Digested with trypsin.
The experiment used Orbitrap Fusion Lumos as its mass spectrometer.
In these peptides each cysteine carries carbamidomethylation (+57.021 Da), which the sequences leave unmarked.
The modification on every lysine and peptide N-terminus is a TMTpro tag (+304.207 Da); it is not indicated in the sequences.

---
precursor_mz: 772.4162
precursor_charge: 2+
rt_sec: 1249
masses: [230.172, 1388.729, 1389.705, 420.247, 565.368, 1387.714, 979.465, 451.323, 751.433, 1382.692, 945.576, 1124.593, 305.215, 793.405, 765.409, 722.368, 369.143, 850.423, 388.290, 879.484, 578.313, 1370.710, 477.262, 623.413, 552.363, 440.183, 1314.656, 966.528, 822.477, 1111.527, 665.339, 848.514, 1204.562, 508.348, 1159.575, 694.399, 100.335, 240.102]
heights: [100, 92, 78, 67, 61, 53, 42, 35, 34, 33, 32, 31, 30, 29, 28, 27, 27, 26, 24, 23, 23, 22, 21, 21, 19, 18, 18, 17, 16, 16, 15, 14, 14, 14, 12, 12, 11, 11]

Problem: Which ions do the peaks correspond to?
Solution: tag ion = 305.215, b1 = 420.247, y1 = 451.323, b2 = 477.262, y2 = 508.348, y3 = 565.368, b3 = 578.313, b4 = 665.339, y4 = 694.399, b5 = 722.368, y5 = 751.433, a6 = 765.409, b6 = 793.405, y6 = 822.477, b7 = 850.423, y7 = 879.484, y8 = 966.528, b8 = 979.465, y10 = 1124.593

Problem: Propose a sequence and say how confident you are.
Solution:
  DGTSGAGEGGK	confident

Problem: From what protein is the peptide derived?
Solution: DnaJ homolog subfamily B member 14 (Dnajb14, Q149L6), residues 80 to 90.

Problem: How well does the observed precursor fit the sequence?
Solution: The computed m/z is 772.4140; the error is therefore +2.8 ppm.